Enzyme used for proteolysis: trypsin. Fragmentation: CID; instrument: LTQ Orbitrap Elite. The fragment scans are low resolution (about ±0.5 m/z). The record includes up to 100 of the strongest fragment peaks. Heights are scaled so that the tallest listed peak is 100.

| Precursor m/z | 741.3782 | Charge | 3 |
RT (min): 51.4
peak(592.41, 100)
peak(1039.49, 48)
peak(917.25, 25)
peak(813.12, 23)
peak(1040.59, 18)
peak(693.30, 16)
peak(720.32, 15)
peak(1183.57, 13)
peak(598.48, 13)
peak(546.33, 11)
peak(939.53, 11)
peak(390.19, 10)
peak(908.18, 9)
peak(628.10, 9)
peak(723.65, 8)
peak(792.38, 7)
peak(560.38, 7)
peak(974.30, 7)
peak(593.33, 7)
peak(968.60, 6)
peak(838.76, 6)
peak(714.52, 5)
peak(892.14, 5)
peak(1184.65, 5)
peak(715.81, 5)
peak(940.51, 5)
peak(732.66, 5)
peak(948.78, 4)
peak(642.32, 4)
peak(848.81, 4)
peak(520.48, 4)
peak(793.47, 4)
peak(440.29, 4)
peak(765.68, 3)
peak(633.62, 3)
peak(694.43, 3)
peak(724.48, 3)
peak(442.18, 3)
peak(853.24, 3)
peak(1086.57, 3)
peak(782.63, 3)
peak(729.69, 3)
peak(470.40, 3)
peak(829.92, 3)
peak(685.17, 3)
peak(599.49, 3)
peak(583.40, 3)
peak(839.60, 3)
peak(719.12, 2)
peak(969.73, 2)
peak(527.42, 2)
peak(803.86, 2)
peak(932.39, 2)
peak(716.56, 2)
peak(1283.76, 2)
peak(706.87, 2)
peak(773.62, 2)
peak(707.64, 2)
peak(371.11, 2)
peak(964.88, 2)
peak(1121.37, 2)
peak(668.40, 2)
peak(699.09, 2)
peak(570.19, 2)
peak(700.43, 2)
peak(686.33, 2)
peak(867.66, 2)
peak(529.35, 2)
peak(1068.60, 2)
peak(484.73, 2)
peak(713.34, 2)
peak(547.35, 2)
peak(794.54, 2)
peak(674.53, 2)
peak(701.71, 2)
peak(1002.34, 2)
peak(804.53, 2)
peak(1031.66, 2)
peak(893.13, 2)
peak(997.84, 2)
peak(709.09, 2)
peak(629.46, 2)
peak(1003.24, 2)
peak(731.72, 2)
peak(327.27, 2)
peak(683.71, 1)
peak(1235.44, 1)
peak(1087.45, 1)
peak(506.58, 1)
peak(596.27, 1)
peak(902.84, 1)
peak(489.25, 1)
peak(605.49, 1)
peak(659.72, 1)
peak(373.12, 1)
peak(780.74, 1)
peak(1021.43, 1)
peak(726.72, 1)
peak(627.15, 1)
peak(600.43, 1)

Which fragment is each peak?
mz,ion
592.41,y10^2
1039.49,b11
917.25,b18^2
813.12,y15^2
1040.59,b11 M+1
693.30,y6
1183.57,y10
598.48,b6
546.33,y5
939.53,y8
390.19,y3
908.18,b18-H2O^2
628.10,y11^2
792.38,y7
968.60,b10
892.14,y17^2
1184.65,y10 M+1
715.81,b14^2
940.51,y8 M+1
642.32,b13^2
520.48,b11^2
793.47,y7 M+1
440.29,b4
694.43,y6 M+1
1086.57,y9
782.63,b8
599.49,b6 M+1
969.73,b10 M+1
527.42,b5
1283.76,b13
547.35,y5 M+1
1087.45,y9 M+1

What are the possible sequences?
KVVISAPSADAPM[+15.9949]FVM[+15.9949]GVNEK, 0.99

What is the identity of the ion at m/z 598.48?
Assignment for m/z 598.48: b6, i.e. the first 6 residues (KVVISA), charge 1+.

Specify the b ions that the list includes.
b4, b5, b6, b8, b10, b11, b13, b14 and b18.

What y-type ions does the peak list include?
y3, y5, y6, y7, y8, y9, y10, y11, y15 and y17.